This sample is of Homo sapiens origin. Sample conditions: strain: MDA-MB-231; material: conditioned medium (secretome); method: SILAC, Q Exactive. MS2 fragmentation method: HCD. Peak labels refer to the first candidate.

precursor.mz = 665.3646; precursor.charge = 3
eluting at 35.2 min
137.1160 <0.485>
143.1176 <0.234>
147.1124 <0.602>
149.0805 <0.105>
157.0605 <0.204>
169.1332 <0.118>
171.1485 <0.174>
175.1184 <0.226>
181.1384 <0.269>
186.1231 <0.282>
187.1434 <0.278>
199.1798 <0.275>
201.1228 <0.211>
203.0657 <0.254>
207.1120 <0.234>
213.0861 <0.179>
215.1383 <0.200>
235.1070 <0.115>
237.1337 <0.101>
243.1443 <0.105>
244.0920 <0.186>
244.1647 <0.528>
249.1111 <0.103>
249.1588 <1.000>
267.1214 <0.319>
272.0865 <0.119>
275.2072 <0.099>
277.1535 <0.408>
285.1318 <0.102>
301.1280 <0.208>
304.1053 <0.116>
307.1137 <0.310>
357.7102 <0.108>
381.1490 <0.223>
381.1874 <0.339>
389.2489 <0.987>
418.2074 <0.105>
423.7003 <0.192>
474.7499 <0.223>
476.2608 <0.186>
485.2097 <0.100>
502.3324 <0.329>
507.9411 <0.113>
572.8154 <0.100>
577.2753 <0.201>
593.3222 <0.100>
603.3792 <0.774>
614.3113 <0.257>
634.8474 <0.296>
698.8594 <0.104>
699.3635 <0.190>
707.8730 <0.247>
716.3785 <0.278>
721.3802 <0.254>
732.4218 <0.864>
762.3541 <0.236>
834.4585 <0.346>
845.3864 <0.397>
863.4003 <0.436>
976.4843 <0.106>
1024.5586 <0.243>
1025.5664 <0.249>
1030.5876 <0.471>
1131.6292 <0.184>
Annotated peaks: y1 = 147.1124, y2 = 275.2072, y4 = 389.2489, y5 = 502.3324, y6 = 603.3792, y7 = 732.4218, y11 = 1131.6292, y12^2 = 634.8474, y13^2 = 716.3785, y7-H2O^2 = 357.7102, y13-NH3^2 = 707.8730, int(GGK) = 243.1443, int(YLYH) = 577.2753
Proposed sequence: ASKYLYHGQTLETLGGKK (prob. 0.99)
Modified residues: none; Chemical formula: C90H144N24O27; Share of listed intensity explained: 29%; Measured neutral mass: 1993.072 Da